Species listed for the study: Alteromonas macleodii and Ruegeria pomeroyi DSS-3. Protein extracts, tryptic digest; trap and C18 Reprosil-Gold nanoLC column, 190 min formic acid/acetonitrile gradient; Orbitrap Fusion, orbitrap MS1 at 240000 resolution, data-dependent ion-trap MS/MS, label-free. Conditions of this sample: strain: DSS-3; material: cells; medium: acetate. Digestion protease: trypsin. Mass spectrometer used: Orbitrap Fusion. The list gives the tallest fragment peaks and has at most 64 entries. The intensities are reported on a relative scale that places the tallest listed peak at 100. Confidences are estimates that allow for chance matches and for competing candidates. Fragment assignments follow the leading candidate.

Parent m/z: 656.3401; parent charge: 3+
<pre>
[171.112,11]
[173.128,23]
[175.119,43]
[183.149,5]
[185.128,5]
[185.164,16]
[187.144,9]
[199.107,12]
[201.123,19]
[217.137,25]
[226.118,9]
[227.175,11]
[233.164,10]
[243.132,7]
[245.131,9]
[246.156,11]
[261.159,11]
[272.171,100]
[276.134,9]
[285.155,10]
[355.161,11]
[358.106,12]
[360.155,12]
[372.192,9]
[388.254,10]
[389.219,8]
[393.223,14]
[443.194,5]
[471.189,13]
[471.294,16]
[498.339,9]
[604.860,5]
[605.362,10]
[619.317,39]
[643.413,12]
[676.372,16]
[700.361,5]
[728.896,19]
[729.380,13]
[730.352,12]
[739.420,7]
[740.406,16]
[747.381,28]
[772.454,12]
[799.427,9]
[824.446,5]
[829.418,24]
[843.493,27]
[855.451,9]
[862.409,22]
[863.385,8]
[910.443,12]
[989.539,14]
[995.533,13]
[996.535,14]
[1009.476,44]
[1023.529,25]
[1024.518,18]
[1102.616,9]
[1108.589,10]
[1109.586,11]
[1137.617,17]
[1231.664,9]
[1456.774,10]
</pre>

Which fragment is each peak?
175.119 y1 | 276.134 b2 | 355.161 int(QPE) | 372.192 b3-NH3 | 389.219 b3 | 393.223 y3 | 619.317 y5 | 730.352 y6-NH3 | 740.406 b7-H2O | 747.381 y6 | 862.409 y7 | 1009.476 y8

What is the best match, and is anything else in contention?
QFILAGQTVFDQPEAFR
Certainty: 99%

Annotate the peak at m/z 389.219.
The signal at m/z 389.219 corresponds to b3, namely the first 3 residues (QFI), charge 1+.

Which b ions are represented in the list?
b2 and b3.

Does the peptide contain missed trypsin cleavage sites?
No, none.

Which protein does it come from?
Lipoprotein, putative (SPO3883, Q5LLN9, Ruegeria pomeroyi), residues 90 to 106.